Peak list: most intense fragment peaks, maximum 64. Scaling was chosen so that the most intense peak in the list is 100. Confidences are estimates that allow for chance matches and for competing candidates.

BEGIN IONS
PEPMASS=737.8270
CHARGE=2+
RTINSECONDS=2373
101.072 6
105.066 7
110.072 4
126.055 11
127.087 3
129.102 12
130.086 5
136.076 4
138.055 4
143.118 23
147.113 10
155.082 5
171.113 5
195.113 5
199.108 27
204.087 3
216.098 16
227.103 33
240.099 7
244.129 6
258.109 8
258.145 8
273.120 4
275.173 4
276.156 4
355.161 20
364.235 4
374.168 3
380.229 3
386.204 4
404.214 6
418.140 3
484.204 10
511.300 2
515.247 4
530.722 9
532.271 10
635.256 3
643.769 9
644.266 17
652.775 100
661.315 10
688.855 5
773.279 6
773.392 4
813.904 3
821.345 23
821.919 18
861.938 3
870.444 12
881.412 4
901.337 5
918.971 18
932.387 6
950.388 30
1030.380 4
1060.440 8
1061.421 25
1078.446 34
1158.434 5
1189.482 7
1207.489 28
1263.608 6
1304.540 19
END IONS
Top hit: GLPEQEC[Carbamidomethyl]EQQQ[Deamidated]K (weak); alternatively GLPEQEC[Carbamidomethyl]EQQ[Deamidated]QK (weak)
The peaks do not settle the modification site.
From protein: Involucrin (IVL, P07476) | Taxon: Homo sapiens | Neutral mass: 1473.639 Da
Peak annotations, assuming the first: y1+ +K (147.113), y2+ +Q[Deamidated] (276.156), y3+ +Q (404.214), y4+ +Q (532.271), y5+ +E (661.315), y6+ +C[Carbamidomethyl] (821.345), y7+ +E (950.388), y8+ +Q (1078.446), y9+ +E (1207.489), y10+ +P (1304.540), y10++ (652.775), b2+ +GL (171.113), y1-H2O+ (129.102), y1-NH3+ (130.086), y2-H2O+ (258.145), y3-H2O+ (386.204), y4-NH3+ (515.247), y8-H2O+ (1060.440), y8-NH3+ (1061.421), y8-H2O++ (530.722), y9-H2O+ (1189.482), y10-H2O++ (643.769), y10-NH3++ (644.266), a2+ (143.118), int. PE-CO (199.108), int. PE (227.103), int. EQ-H2O (240.099), int. EQ (258.109), int. PEQ (355.161), int. QEC[Carbamidomethyl] (418.140), int. PEQE (484.204), int. PEQEC[Carbamidomethyl]E (773.279), imm Q (101.072)

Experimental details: Source organism: Homo sapiens. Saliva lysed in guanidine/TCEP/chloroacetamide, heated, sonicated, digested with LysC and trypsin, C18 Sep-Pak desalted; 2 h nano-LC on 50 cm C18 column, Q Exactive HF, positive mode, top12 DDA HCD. Sample conditions: material: stimulated saliva; extract: LysC and trypsin digest; method: nano-LC C18 reversed phase, Q Exactive HF, top12 DDA HCD. Proteins were proteolysed with trypsin. Precursor fragmentation: HCD.